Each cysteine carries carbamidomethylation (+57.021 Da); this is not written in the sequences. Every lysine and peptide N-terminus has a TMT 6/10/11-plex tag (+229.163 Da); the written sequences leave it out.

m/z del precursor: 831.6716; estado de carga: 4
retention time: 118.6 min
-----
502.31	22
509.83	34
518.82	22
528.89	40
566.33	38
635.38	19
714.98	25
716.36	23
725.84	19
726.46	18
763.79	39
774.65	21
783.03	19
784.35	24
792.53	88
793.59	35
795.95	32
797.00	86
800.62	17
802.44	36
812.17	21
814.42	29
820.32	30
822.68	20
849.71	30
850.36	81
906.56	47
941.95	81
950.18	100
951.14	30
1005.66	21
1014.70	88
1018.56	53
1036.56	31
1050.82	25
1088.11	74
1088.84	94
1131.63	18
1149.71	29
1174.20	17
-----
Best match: QDIESFSIFESIDGQEHCLKPTER, 99%
Modified residues: only the fixed ones; Elemental formula: C139[13C]8H229N35[15N]2O48S; Theoretical neutral mass: 3322.6546 Da; Matched intensity: 53%; Cleavages seen: 10 of 23; Residues whose order the peaks leave open: Q1-S5, F6-S7, D13-E16, H17-K20, P21-E23
What each peak is: 502.31 y4, 635.38 y8^2, 850.36 y12^2, 906.56 y13^2, 950.18 y14^2, 1014.70 y15^2, 1088.11 y16^2, 725.84 y16^3, 802.44 b5, 1036.56 b7, 518.82 b7^2, 1149.71 b8, 1050.82 b23^3, 1005.66 y15-H2O^2, 784.35 b5-H2O, 1018.56 b7-H2O, 1131.63 b8-H2O, 763.79 y17^3 or y10^2, 792.53 y18^3 or y11^2

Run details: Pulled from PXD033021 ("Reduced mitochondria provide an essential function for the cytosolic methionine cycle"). The biological source of the sample is Paratrimastix pyriformis. Recorded for this sample: material: cells; tmt channels: differential centrifugation subcellular fractions (LOPIT). The sample was digested using trypsin. The instrument was Orbitrap Fusion, and the fragmentation method was CID. Fragment masses are of low resolution, good to about 0.5 m/z.